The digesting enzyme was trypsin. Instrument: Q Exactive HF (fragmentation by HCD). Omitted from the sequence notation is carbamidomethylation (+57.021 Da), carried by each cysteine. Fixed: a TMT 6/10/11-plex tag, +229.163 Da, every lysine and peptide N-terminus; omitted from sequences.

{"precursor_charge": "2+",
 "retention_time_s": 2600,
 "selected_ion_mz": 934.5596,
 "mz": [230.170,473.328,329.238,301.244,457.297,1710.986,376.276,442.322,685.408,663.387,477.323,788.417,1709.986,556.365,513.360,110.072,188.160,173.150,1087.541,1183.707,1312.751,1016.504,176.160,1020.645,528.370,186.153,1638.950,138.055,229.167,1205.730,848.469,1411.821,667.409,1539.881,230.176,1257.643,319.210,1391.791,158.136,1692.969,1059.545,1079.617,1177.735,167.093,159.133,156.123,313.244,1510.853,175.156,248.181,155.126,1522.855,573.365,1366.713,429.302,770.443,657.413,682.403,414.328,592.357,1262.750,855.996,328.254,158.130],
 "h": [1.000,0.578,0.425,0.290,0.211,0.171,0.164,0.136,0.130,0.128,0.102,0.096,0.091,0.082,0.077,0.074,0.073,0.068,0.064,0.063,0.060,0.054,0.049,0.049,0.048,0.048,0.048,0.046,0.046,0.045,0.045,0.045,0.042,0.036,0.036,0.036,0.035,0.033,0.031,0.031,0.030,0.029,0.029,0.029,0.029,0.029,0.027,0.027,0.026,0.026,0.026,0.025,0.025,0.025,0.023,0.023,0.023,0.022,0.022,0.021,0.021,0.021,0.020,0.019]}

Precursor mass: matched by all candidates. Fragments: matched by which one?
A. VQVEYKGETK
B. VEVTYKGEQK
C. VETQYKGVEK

A; VQVEYKGETK.

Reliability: 0.99
Ion assignments:
230.170,whole tag
301.244,a1
329.238,b1
376.276,y1
429.302,a2
457.297,b2
477.323,y2
528.370,a3
556.365,b3
592.357,y6(2+)
657.413,a4
663.387,y4
685.408,b4
770.443,y9(2+)
848.469,b5
1020.645,y5
1177.735,a6
1183.707,y6
1205.730,b6
1262.750,b7
1312.751,y7
1391.791,b8
1411.821,y8
1522.855,y9-NH3
1539.881,y9